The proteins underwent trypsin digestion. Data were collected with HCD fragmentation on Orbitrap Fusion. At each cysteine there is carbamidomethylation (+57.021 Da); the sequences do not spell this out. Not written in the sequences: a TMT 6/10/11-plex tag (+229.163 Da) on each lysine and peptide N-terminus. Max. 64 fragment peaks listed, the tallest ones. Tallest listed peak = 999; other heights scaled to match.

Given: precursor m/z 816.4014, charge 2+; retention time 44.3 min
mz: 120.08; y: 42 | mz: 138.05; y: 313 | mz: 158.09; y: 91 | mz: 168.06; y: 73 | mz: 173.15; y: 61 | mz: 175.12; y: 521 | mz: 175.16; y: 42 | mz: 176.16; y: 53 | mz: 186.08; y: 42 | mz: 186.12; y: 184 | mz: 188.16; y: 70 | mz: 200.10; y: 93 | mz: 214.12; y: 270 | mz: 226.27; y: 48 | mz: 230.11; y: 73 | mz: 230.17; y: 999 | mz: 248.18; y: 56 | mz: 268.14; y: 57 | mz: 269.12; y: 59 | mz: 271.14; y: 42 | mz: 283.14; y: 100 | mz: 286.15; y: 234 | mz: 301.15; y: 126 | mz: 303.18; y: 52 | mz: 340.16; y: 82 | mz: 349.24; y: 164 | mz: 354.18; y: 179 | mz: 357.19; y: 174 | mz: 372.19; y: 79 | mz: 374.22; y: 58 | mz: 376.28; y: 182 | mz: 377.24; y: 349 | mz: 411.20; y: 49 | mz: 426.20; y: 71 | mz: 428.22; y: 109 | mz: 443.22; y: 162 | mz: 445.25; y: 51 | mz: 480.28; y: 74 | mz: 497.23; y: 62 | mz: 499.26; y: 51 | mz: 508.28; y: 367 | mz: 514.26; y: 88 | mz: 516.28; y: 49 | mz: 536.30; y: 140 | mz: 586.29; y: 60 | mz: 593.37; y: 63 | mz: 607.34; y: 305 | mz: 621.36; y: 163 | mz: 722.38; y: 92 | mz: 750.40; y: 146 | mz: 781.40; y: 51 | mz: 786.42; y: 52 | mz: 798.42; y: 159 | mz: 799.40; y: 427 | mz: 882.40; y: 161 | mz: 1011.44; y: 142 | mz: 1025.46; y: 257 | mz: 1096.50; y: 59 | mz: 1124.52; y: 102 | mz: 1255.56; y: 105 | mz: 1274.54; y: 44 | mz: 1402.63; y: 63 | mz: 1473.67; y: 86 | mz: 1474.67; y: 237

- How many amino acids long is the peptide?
  It has 9 residues.

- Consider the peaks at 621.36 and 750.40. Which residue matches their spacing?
  Subtraction gives 129.04, which matches the residue mass of glutamate (E) (129.04).

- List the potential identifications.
  FMIECDACK - 99%

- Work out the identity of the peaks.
  120.08  F immonium
230.17  cleaved tag
349.24  a1
376.28  y1
377.24  b1
480.28  a2
508.28  b2
536.30  y2
593.37  a3
607.34  y3
621.36  b3
750.40  b4
882.40  y5
1011.44  y6
1025.46  b6
1096.50  b7
1124.52  y7
1255.56  y8

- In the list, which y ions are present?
  y1, y2, y3, y5, y6, y7 and y8.

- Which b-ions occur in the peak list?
  b1, b2, b3, b4, b6 and b7.